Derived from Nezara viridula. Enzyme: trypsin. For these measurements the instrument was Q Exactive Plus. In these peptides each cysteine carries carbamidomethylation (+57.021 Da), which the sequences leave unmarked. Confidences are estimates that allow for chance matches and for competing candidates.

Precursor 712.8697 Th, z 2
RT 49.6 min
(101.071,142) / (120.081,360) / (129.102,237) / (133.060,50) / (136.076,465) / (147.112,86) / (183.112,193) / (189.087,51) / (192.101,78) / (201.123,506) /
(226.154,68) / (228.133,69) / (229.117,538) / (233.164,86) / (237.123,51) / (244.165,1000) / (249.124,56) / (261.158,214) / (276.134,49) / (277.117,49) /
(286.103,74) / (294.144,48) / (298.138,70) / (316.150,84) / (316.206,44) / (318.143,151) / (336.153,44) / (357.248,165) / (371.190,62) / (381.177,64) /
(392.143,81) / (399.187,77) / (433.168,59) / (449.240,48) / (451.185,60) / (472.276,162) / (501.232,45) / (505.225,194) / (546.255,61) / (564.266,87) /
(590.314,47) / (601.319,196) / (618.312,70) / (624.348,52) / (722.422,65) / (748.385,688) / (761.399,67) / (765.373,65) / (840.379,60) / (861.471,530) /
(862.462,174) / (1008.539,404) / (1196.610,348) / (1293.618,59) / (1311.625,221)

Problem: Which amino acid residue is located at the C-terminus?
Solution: K = lysine.

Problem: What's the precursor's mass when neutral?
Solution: Take the m/z, subtract 1.00728, multiply what remains by 2, and you get 1423.725 Da.

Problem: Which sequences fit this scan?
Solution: IDSTFLFEDIPK (prob. 0.99)

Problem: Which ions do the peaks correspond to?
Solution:
- Imm-F, 120.08
- y1-18, 129.10
- y1, 147.11
- int(ST), 189.09
- a2, 201.12
- y2-18, 226.15
- b2, 229.12
- int(FL-28), 233.16
- y2, 244.17
- int(TF), 249.12
- int(FL), 261.16
- int(FE), 277.12
- b3-18, 298.14
- b3, 316.15
- int(STF-18), 318.14
- int(STF), 336.15
- y3, 357.25
- int(FED), 392.14
- b4-18, 399.19
- int(STFL), 449.24
- y4, 472.28
- int(LFED), 505.23
- b5-18, 546.26
- b5, 564.27
- y5, 601.32
- y6, 748.39
- y7, 861.47
- y8, 1008.54
- y10, 1196.61

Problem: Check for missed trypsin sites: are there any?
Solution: No.

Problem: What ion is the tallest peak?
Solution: The peak at m/z 244.165 belongs to y2, i.e. the last 2 residues (PK), charge 1+.